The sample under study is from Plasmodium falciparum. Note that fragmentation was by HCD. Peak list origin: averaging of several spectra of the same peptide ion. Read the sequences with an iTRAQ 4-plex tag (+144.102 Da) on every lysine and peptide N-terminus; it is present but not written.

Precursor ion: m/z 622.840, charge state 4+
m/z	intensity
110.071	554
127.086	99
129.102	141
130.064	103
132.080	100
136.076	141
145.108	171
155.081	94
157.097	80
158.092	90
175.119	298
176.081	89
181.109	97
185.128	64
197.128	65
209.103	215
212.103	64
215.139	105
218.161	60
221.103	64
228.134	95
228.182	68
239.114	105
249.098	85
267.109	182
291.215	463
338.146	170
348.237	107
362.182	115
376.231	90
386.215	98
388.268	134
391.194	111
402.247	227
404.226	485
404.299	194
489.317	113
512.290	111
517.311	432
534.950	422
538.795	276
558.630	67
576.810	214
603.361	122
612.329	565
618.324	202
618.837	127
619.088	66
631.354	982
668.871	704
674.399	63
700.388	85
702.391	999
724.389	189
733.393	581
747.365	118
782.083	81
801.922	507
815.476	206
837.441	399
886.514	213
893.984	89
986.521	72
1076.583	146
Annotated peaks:
ion	m/z
y1	175.119
y3	391.194
y5	618.324
y6	747.365
y8	1076.583
y8^2+	538.795
y9^2+	612.329
y10^2+	668.871
y11^2+	733.393
y12^2+	801.922
y12^3+	534.950
y13^2+	837.441
y13^3+	558.630
y14^2+	893.984
y16^2+	986.521
b3	404.226
b4	517.311
b5	631.354
b6	702.391
b7	815.476
b8	886.514
b9^2+	512.290
b10^2+	576.810
y1-NH3	158.092
y11-H2O^2+	724.389
b3-H2O	386.215
a1	218.161
a3	376.231
a4	489.317
a5	603.361
a6	674.399
internal AH-CO	181.109
internal AI	185.128
internal AH	209.103
internal IN	228.134
internal HE-CO	239.114
internal HE-H2O	249.098
internal HE	267.109
internal AHE	338.146
internal KE	402.247
immonium H	110.071
cleaved tag	145.108
Top candidate: TSAINALAHELFGKENISER
Confidence in the match: firm, 99%
Modified residues: only the fixed ones